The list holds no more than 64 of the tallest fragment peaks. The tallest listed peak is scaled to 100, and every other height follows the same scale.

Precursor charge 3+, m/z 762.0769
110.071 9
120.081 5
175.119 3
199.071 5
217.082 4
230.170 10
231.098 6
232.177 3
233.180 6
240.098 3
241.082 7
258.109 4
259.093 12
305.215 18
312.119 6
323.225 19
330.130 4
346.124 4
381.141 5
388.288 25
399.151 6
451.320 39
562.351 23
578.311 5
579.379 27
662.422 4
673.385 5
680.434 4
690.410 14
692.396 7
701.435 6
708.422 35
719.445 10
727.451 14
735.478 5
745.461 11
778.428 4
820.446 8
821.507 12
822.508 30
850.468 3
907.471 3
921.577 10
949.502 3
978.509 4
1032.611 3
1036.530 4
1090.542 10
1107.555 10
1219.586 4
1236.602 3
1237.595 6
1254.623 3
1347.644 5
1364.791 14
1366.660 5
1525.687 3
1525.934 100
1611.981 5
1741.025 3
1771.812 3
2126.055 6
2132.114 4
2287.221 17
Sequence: EEASEEK[TMTpro]EQVLEQK[TMTpro]
Confidence in the match: confident, 99%
Matched intensity: 35%
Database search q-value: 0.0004
Measured neutral mass: 2283.209 Da
Stretches of unproven order: S4-K7, Q9-V10
Annotated peaks:
451.32: y1
708.42: y3
579.38: y2
562.35: y2-NH3
305.22: cleaved tag
690.41: y3-H2O
259.09: b2
821.51: y4
1107.56: b7
241.08: b2-H2O
231.10: a2
399.15: b4-H2O
312.12: b3-H2O
778.43: internal SEEK[TMTpro]
346.12: internal SEE
330.13: b3
1236.60: b8

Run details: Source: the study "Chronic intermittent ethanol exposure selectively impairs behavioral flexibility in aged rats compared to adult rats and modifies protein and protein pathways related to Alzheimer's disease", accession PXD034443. The sample was taken from Rattus norvegicus. The sample: material: hippocampus; time: young adult (8 weeks old at start); tmt mix: ethanol gavage and water gavage rats; fraction: 7. Proteolytic enzyme: trypsin. MS/MS acquired on Q Exactive HF.